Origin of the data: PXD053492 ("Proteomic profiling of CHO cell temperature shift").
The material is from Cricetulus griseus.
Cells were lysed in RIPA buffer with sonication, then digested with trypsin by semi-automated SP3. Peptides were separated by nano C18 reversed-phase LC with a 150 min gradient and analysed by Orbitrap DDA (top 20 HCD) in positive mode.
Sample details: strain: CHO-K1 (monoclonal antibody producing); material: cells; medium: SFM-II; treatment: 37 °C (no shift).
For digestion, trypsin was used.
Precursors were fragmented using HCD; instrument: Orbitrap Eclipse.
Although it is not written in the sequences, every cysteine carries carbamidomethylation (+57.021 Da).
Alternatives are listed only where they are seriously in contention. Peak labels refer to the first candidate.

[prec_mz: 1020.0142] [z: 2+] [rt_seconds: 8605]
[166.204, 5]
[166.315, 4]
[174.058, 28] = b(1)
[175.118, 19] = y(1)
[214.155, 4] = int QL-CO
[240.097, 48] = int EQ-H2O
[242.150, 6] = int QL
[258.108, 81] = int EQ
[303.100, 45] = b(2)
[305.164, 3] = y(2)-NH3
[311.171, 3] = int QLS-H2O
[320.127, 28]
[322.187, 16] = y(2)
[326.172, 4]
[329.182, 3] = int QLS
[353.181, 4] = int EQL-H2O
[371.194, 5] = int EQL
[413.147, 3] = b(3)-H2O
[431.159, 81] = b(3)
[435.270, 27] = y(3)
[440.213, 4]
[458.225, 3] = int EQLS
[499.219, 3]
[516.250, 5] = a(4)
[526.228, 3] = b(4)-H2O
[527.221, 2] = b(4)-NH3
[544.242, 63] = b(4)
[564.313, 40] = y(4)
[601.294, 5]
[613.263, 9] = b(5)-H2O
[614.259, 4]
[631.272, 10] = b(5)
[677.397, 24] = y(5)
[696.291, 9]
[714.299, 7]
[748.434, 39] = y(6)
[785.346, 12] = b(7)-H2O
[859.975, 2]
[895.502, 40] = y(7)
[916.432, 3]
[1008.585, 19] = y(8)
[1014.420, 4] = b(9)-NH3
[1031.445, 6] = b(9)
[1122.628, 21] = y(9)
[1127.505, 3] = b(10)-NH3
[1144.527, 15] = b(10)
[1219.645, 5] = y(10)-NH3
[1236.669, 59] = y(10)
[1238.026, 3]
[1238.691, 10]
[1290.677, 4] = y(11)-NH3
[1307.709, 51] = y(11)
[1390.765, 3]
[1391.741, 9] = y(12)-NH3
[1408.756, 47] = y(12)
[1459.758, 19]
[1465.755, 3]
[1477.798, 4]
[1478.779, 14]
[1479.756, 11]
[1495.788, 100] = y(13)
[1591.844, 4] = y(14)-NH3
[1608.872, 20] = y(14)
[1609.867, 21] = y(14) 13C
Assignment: [Acetyl]-MEQLSTANNLFALELFR 99%
Mods: acetylation on the N-terminus
Formula: C91H143N23O28S
Matched intensity: 88%
Source protein: Leukocyte elastase inhibitor (Serpinb1, G3GWX6)
Position in protein: 1-17
Protein's organism: Cricetulus griseus
Observed mass: 2038.014 Da
Residues whose order the peaks leave open: none